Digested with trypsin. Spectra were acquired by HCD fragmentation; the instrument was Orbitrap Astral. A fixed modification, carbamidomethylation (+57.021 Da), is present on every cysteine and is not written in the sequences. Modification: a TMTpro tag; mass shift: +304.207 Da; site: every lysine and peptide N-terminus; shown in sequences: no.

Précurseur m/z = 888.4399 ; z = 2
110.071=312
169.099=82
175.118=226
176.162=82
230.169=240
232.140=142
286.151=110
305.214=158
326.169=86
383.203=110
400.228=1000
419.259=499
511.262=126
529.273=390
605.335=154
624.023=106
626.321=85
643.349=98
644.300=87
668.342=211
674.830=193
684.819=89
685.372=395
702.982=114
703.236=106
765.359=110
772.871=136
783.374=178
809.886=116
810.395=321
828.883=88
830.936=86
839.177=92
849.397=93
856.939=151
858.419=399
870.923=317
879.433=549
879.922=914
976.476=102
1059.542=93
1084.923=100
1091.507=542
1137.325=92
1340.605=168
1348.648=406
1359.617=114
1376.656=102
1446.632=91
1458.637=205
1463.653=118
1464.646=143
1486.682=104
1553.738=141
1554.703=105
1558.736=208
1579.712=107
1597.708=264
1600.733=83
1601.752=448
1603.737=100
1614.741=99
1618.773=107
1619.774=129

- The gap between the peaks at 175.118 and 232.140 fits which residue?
  Gap: 57.022 | Match: glycine (G) | Residue mass: 57.021

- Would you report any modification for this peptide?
  No.

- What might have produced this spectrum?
  NWGGQEDREPAGR, probability 99%

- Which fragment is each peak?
  175.118 = y1 | 232.140 = y2 | 286.151 = y3-NH3 | 305.214 = whole tag | 383.203 = y4-NH3 | 400.228 = y4 | 419.259 = b1 | 511.262 = y5-H2O | 529.273 = y5 | 605.335 = b2 | 668.342 = y6-NH3 | 685.372 = y6 | 772.871 = b11²⁺ | 783.374 = y7-NH3 | 879.433 = precursor-H2O²⁺ | 879.922 = precursor-NH3²⁺ | 976.476 = b6 | 1091.507 = b7 | 1340.605 = y12-NH3 | 1348.648 = a9 | 1359.617 = b9-NH3 | 1376.656 = b9 | 1601.752 = b12

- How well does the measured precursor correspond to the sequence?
  The calculated value is m/z 888.4409, and the resulting error is -1.1 ppm.